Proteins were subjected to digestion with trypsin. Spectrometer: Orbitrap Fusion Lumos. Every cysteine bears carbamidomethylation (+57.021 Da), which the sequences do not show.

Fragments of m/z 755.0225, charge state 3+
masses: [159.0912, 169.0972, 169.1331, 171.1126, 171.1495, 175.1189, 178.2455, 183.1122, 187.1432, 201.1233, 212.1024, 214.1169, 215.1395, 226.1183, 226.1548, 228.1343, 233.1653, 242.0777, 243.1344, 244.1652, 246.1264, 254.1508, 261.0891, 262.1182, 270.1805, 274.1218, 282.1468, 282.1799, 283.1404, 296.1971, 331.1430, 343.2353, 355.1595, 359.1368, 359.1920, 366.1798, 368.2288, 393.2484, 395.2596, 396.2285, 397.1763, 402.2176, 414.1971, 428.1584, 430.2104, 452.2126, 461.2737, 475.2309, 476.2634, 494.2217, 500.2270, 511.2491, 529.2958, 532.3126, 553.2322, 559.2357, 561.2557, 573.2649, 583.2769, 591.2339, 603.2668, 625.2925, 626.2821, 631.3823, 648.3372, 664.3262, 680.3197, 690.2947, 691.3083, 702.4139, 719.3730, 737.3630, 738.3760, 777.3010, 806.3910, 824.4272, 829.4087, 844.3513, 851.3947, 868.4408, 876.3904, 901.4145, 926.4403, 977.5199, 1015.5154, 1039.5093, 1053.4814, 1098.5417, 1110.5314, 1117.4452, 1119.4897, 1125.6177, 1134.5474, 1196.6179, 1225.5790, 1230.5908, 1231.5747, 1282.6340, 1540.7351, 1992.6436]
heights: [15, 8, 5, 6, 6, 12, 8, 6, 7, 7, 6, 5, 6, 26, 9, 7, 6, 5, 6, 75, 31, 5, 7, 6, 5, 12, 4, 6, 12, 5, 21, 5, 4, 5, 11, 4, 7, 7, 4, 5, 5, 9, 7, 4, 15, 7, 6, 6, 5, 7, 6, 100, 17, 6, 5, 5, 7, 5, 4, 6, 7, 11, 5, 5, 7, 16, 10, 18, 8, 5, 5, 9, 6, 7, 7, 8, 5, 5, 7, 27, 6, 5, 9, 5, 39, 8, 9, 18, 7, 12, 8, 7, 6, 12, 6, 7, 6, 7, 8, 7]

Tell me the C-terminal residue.
Residue: lysine (K).

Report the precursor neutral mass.
2262.046 Da, found by subtracting 1.00728 from the m/z and multiplying the difference by 3.

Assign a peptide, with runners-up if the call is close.
1. CIGVMEWDGSIFNPQGIDPK - 0.99

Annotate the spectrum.
imm W = 159.0912, y2-H2O = 226.1548, y2 = 244.1652, a2 = 246.1264, IGV internal = 270.1805, b2 = 274.1218, PQG internal = 283.1404, b3 = 331.1430, WDG internal = 359.1368, y3 = 359.1920, a4 = 402.2176, QGID internal = 414.1971, b4 = 430.2104, PQGID internal = 511.2491, y5 = 529.2958, b5 = 561.2557, b6 = 690.2947, y8 = 868.4408, y9 = 1015.5154, b10-H2O = 1117.4452

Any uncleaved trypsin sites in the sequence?
The peptide contains none.

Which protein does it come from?
glutamate dehydrogenase [NAD(P)(+)] (g.38280, A0A1B6EWB4, Cuerna arida), residues 313 to 332.

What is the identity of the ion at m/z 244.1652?
At m/z 244.1652 the ion is y2, which denotes the last 2 residues (PK), charge 1+.